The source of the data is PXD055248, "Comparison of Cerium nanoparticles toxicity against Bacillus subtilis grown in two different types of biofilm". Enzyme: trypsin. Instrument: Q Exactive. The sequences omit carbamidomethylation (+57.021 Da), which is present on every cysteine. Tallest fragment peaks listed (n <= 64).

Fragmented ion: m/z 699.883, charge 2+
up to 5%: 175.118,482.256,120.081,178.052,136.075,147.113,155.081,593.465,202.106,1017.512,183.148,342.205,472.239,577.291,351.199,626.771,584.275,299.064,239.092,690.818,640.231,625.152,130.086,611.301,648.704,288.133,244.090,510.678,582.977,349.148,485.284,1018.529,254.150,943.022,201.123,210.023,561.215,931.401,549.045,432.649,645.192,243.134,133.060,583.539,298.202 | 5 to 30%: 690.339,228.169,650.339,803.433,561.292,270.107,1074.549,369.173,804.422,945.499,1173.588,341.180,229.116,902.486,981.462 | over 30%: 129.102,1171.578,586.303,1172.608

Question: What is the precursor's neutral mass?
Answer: With 1.00728 as the proton mass, (m/z − 1.00728) × 2 = 1397.751 Da.

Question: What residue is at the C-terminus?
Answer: Arginine (R)

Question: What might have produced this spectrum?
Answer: VKPGDVLEGTVQ(+0.98)R (prob. 0.95)

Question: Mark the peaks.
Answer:
155.081,PG internal
175.118,y1
201.123,TV internal
228.169,b2
229.116,VQ(+0.98) internal
243.134,LE internal
270.107,PGD internal
369.173,PGDV internal
482.256,PGDVL internal
561.292,y5
577.291,y11-H2O++
586.303,y11++
611.301,PGDVLE internal
650.339,y12++
690.339,y6
803.433,y7
902.486,y8
1017.512,y9
1074.549,y10
1171.578,y11

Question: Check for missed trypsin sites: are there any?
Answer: Missed sites: 0.